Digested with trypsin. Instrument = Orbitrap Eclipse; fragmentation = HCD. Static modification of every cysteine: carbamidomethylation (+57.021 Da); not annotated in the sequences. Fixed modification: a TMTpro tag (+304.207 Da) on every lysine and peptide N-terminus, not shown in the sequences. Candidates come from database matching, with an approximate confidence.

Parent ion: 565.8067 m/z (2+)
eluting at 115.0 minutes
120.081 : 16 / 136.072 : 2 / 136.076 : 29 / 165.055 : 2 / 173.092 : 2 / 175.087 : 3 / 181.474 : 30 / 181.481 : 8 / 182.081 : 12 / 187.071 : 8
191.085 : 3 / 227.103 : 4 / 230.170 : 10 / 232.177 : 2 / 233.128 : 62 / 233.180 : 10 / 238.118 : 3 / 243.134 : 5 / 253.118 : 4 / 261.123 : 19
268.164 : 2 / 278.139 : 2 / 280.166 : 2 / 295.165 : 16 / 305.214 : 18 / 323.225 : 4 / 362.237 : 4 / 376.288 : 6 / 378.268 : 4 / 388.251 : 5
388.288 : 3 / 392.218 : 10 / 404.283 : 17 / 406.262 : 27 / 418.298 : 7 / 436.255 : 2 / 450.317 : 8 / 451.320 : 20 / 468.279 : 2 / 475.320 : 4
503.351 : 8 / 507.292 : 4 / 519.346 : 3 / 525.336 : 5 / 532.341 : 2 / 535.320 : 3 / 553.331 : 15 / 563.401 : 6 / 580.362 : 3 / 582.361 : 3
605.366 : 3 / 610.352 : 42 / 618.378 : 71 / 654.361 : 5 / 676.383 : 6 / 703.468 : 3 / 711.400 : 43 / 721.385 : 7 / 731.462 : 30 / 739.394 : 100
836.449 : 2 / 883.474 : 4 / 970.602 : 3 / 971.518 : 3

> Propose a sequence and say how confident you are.
TFGEPYL - 0.99

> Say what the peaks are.
mz,ion
120.081,immonium F
136.076,immonium Y
295.165,y2
305.214,tag ion
378.268,a1
392.218,y3
406.262,b1
525.336,a2
535.320,b2-H2O
553.331,b2
582.361,a3
610.352,b3
711.400,a4
721.385,b4-H2O
739.394,b4
836.449,b5

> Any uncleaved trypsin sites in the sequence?
The peptide contains none.

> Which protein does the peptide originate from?
C-myc promoter-binding protein (DENND4A, Q7Z401, Homo sapiens), residues 1857 to 1863 (not unique: other genes encoding it, 1).

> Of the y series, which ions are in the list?
y2 and y3.

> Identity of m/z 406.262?
m/z 406.262, ion b1, the first residue (T), charge 1+.